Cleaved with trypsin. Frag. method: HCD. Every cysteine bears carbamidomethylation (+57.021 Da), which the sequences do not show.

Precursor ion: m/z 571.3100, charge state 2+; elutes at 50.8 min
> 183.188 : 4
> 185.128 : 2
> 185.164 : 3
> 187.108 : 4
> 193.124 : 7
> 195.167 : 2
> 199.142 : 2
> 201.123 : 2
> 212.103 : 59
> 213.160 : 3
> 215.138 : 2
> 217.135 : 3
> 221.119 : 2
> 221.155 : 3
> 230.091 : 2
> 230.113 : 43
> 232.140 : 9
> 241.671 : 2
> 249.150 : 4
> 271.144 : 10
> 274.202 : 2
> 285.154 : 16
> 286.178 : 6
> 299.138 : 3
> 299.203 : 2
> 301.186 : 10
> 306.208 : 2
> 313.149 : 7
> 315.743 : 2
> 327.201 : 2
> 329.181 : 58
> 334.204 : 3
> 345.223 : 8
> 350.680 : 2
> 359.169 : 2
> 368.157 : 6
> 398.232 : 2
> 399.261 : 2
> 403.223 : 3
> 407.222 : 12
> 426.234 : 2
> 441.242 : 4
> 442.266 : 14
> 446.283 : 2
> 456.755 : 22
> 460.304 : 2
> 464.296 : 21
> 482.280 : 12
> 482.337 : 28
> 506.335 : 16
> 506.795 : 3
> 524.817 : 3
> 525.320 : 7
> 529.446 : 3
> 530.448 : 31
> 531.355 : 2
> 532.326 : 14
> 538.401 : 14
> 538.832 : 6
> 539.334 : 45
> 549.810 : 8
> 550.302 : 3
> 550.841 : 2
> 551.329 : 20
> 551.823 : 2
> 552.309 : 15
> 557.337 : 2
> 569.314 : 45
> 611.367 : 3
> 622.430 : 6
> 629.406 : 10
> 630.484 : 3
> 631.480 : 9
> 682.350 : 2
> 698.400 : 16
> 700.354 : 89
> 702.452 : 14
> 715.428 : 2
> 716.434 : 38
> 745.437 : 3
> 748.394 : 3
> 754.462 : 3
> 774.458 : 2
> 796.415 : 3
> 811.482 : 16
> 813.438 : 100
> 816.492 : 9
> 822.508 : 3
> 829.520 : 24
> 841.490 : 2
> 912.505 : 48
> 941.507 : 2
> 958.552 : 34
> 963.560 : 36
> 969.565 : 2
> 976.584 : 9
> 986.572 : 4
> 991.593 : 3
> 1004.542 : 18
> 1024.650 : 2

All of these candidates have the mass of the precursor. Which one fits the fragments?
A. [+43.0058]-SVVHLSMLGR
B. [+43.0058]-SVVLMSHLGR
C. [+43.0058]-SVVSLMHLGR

Result: B, [+43.0058]-SVVLMSHLGR. Ion matches (b and y): 8 for A, 13 for B and 9 for C.

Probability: 0.99
Peak annotations:
185.164: internal VL-CO
199.142: internal VV
212.103: b2-H2O
213.160: internal VL
230.113: b2
232.140: y2
301.186: a3
329.181: b3
345.223: y3
350.680: y6++
407.222: y7++
442.266: b4
456.755: y8++
482.280: y4
569.314: y5
682.350: y6-H2O
700.354: y6
796.415: y7-NH3
813.438: y7
912.505: y8